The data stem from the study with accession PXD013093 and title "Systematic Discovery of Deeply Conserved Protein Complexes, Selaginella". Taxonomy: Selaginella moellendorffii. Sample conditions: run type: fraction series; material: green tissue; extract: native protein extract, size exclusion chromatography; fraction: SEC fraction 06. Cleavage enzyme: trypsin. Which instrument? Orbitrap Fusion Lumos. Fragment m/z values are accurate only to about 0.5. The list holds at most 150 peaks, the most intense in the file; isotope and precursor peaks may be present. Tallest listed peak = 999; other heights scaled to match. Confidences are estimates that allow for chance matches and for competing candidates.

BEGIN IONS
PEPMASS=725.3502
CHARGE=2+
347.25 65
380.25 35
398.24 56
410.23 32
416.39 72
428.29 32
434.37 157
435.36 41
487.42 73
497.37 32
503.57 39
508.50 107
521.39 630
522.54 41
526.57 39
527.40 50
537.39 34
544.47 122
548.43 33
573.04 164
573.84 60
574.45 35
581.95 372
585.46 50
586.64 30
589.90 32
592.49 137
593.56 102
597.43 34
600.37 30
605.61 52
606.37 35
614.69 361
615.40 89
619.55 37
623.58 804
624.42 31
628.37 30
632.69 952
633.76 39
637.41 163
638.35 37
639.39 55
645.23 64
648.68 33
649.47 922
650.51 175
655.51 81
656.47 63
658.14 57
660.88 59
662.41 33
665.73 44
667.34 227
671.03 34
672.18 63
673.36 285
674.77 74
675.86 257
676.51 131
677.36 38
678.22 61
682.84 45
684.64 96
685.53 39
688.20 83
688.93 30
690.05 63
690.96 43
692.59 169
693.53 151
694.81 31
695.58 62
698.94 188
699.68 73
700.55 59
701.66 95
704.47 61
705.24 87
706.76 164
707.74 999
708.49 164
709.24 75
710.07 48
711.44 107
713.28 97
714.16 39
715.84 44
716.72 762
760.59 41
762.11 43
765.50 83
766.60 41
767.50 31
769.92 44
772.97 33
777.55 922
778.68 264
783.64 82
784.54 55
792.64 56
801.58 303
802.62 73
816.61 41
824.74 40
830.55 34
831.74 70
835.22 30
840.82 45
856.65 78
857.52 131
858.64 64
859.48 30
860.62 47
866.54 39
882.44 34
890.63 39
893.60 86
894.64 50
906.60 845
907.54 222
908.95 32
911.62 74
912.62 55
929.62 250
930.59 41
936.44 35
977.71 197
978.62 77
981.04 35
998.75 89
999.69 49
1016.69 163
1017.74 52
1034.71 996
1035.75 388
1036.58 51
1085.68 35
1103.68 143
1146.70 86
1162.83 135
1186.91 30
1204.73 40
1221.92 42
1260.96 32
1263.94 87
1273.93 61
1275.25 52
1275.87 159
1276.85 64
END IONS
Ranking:
  VSTQGAEQGASSTAR 99%
Modifications: none
Precursor mass error: +0.2 ppm
Share of listed intensity explained: 52%
Cleavages seen: 13 of 14
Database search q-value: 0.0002
Residues whose order the peaks leave open: V1-S2
Labelled peaks: 434.37 -> y4; 435.36 -> y4 isotope; 521.39 -> y5; 522.54 -> y5 isotope; 527.40 -> b6-NH3; 544.47 -> b6; 574.45 -> y6-H2O; 581.95 -> y12 2+; 592.49 -> y6; 632.69 -> y13 2+; 649.47 -> y7; 650.51 -> y7 isotope; 655.51 -> b7-H2O; 673.36 -> b7; 716.72 -> prec-H2O 2+; 777.55 -> y8; 778.68 -> y8 isotope; 801.58 -> b8; 802.62 -> b8 isotope; 906.60 -> y9; 907.54 -> y9 isotope; 911.62 -> b10-H2O; 929.62 -> b10; 930.59 -> b10 isotope; 977.71 -> y10; 978.62 -> y10 isotope; 1016.69 -> b11; 1017.74 -> b11 isotope; 1034.71 -> y11; 1035.75 -> y11 isotope; 1085.68 -> b12-H2O; 1103.68 -> b12; 1162.83 -> y12; 1204.73 -> b13; 1275.87 -> b14; 1276.85 -> b14 isotope